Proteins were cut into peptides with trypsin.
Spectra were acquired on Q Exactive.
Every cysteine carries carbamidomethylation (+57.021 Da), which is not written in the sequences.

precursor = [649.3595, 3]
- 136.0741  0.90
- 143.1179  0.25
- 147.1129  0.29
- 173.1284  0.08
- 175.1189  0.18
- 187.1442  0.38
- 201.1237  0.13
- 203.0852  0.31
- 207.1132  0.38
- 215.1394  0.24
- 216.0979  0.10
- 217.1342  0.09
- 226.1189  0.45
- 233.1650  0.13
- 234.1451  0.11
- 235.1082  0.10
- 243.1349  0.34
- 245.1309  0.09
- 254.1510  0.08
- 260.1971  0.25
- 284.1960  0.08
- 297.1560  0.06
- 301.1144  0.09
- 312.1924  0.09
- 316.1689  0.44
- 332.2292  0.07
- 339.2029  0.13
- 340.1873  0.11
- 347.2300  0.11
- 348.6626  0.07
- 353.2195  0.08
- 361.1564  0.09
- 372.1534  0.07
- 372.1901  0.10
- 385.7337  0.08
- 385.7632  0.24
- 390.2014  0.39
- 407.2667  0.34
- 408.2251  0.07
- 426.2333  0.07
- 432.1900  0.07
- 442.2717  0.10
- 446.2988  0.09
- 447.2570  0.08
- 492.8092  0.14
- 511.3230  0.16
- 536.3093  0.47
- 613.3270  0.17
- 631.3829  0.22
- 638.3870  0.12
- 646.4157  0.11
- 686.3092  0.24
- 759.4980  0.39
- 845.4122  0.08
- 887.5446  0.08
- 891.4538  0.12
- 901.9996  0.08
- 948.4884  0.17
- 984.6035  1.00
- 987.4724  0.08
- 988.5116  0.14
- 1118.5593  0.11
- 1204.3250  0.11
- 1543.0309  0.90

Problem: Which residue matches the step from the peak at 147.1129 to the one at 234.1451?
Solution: The separation is 87.0322, consistent with serine (S) at residue mass 87.0320.

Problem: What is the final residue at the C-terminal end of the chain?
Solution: Lysine, i.e. K.

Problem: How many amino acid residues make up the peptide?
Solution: Number of residues: 18.

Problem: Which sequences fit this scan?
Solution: NTVGENALYPQLSLVISK, probability 99%

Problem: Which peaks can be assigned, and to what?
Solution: [(147.1129, "y1"), (234.1451, "y2"), (347.2300, "y3"), (446.2988, "y4"), (646.4157, "y6"), (759.4980, "y7"), (887.5446, "y8"), (984.6035, "y9"), (492.8092, "y9++"), (216.0979, "b2"), (372.1901, "b4"), (686.3092, "b7"), (215.1394, "y4-NH3++"), (297.1560, "b3-H2O"), (301.1144, "internal GEN"), (339.2029, "internal PQL"), (372.1534, "internal GENA"), (426.2333, "internal PQLS"), (638.3870, "internal PQLSLV"), (136.0741, "Y immonium")]

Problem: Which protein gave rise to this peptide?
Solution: SsuA/THI5-like domain-containing protein (TPHV1_190065, A0A0B7GSK9, Treponema phagedenis), residues 207 to 224; the same sequence is also encoded elsewhere (other genes: 1).

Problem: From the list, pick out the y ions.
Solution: y1, y2, y3, y4, y6, y7, y8 and y9.

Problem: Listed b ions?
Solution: b2, b4 and b7.

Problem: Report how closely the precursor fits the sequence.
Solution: The calculated m/z comes out at 649.3580, for an error of +2.4 ppm.